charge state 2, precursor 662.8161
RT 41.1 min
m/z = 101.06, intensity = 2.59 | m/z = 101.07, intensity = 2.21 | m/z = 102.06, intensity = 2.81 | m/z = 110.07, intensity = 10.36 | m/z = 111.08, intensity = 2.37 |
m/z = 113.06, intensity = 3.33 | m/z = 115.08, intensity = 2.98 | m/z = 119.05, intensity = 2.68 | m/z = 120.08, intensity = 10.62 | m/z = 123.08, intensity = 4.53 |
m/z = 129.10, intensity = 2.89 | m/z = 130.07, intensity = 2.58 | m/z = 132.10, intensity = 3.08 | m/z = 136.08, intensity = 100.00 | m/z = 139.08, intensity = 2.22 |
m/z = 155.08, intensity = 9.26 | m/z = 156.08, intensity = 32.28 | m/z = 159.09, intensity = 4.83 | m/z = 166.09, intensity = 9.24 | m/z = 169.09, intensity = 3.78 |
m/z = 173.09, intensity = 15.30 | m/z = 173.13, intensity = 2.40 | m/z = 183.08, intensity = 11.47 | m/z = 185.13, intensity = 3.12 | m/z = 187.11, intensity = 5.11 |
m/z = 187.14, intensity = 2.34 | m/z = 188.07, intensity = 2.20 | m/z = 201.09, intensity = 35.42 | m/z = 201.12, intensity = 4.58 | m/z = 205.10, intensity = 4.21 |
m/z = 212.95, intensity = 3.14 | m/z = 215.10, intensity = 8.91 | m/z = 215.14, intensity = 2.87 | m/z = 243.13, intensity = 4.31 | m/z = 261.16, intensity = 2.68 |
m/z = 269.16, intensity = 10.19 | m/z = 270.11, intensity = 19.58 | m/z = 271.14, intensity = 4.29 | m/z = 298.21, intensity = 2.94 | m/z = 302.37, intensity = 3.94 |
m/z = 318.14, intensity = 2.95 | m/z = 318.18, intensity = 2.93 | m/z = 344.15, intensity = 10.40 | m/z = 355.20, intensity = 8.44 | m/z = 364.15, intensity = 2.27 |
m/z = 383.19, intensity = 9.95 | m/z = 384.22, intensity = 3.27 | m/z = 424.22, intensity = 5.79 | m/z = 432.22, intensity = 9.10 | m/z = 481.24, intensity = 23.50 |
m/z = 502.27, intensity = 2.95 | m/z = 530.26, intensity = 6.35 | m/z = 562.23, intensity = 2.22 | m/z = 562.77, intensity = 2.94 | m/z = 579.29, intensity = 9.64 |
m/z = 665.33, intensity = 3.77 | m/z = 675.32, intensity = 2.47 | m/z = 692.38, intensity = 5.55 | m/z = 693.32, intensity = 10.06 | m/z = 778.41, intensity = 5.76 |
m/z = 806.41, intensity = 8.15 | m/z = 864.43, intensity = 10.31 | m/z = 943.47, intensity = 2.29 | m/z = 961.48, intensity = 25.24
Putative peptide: EAYPGDIFYLH
Chance of being right: 0.99
Modified residues: none
Formula: C64H85N13O18
Calculated mass: 1323.6136 Da
Matched intensity: 71%
Organism: Legionella pneumophila
Observed mass: 1323.618 Da
Specificity: one end was not made by the enzyme
Residues whose order the peaks leave open: E1-A2, G5-D6
Fragment assignments:
102.06 → a1+
110.07 → H immonium
120.08 → F immonium
136.08 → Y immonium
155.08 → PG internal
156.08 → y1+
173.09 → a2+
183.08 → b2-H2O+
201.09 → b2+
261.16 → IF internal
269.16 → y2+
270.11 → PGD internal
318.14 → YPG internal
364.15 → b3+
383.19 → PGDI internal
424.22 → IFY internal
432.22 → y3+
481.24 → y8++
530.26 → PGDIF internal
562.77 → y9++
579.29 → y4+
692.38 → y5+
693.32 → PGDIFY internal
864.43 → y7+
943.47 → y8-H2O+
961.48 → y8+

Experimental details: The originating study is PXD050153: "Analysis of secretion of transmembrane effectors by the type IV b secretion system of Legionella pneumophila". Source organism: Legionella pneumophila. The protein sample was treated with trypsin for digestion. Measured on Q Exactive (HCD).